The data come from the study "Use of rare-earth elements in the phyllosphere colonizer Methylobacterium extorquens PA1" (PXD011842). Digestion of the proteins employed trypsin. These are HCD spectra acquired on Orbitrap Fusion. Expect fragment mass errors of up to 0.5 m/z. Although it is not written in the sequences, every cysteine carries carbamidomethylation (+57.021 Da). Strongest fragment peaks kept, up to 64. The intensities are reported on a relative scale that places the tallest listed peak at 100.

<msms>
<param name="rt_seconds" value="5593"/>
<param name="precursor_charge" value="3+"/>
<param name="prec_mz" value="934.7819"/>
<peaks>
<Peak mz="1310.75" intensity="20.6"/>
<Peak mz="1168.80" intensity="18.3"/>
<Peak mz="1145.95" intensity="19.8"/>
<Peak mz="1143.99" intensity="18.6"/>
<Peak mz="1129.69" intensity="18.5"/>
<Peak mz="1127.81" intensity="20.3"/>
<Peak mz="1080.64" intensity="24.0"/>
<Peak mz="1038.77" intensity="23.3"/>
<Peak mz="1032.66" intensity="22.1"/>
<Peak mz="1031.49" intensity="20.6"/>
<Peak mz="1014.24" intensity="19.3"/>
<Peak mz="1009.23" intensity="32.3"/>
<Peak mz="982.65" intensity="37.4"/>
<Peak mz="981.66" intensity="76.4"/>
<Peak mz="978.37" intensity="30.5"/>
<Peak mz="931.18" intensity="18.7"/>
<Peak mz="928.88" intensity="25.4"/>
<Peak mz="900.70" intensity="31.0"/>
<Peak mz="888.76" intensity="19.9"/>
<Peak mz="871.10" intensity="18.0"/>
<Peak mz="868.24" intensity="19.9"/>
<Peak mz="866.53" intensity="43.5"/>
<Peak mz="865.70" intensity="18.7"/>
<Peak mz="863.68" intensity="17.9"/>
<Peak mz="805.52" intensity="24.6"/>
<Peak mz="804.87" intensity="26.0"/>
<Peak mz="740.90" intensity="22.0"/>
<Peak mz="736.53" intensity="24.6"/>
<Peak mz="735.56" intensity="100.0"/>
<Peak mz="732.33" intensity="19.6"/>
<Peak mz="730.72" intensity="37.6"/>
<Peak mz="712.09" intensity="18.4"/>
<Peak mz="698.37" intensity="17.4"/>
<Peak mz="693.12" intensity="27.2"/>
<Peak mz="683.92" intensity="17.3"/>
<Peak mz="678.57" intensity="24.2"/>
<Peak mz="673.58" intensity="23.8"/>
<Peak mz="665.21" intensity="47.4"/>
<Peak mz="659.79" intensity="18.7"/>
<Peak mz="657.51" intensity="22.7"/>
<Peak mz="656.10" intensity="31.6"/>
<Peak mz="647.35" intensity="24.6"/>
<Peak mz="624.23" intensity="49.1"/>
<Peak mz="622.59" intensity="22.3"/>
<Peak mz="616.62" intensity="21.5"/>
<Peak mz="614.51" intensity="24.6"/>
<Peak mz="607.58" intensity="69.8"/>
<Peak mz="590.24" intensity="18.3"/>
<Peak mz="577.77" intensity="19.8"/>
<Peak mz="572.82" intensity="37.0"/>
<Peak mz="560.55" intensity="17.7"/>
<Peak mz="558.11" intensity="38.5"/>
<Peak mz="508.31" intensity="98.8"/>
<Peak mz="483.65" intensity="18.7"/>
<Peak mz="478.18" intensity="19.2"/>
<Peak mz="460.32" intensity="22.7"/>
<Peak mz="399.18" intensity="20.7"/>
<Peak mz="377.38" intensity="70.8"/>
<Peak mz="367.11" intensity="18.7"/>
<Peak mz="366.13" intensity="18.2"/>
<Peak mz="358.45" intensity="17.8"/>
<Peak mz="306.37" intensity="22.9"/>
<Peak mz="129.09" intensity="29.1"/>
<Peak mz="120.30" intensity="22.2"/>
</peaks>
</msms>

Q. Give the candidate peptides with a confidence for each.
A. LKSAQETAAMLTTFNDVDMGAVMAMR, very strong, 99%

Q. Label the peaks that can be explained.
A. 120.30 = immonium F; 306.37 = y2; 377.38 = y3; 508.31 = y4; 572.82 = b11^2; 607.58 = y5; 657.51 = b6; 665.21 = b13-18^2; 678.57 = y6; 735.56 = y7; 736.53 = y7 iso1; 804.87 = b15^2; 866.53 = y8; 900.70 = b9; 981.66 = y9; 982.65 = y9 iso1; 1014.24 = y19-18^2; 1080.64 = y10; 1127.81 = b11-17

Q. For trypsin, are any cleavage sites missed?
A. No cut occurred after K2, so the count is 1.

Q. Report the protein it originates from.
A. Dihydrolipoyllysine-residue succinyltransferase component of 2-oxoglutarate dehydrogenase complex (odhB, A0AAX3WJI1), residues 229 to 254; the same sequence is also encoded elsewhere (other genes: 2).

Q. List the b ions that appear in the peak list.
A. b6, b9, b11 and b15.

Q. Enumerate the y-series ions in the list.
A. y2, y3, y4, y5, y6, y7, y8, y9 and y10.